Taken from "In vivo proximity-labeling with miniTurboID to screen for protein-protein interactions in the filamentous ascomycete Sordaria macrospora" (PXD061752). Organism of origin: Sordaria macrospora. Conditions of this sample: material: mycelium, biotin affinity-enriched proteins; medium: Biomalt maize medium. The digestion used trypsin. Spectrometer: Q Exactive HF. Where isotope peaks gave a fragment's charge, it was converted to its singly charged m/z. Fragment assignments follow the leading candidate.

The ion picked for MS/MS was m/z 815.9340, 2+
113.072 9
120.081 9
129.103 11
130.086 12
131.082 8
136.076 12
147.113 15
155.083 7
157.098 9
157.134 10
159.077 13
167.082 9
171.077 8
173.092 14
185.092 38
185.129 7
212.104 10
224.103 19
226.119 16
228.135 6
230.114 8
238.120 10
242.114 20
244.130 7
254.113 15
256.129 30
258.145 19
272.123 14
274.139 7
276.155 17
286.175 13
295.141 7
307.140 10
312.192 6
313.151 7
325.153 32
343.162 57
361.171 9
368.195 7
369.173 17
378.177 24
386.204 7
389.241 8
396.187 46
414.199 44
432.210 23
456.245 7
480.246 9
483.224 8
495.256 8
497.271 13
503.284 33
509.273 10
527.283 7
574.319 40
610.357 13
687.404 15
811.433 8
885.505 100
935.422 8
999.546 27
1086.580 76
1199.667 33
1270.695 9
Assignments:
y1-H2O	129.103
y1-NH3	130.086
a2	131.082
y1	147.113
internal-TA-H2O	155.083
internal-AI-CO	157.134
b2	159.077
internal-TA	173.092
internal-AI	185.129
internal-NP	212.104
internal-NI	228.135
b3-H2O	242.114
internal-TTA-H2O	256.129
y2-H2O	258.145
internal-TTA	274.139
y2	276.155
internal-TAI	286.175
internal-NPT-H2O	295.141
internal-PTL	312.192
internal-NPT	313.151
b4-H2O	343.162
b4	361.171
internal-AISN	386.204
y3	389.241
b5-H2O	414.199
b5	432.210
internal-PTLAN	497.271
y4	503.284
b6-H2O	527.283
y5	574.319
internal-PTLANI	610.357
y6	687.404
y8	885.505
y9	999.546
y10	1086.580
y11	1199.667
y12	1270.695
Best hit: ASTTAISNPTLANIEK
Chance of being right: 0.99
Could also be: -
Calculated monoisotopic mass: 1629.8574 Da; Precursor mass error: -2.4 ppm; Matched intensity: 67%; Bonds covered: 12 of 15; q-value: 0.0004; Protein's organism: Sordaria macrospora; Measured neutral mass: 1629.853 Da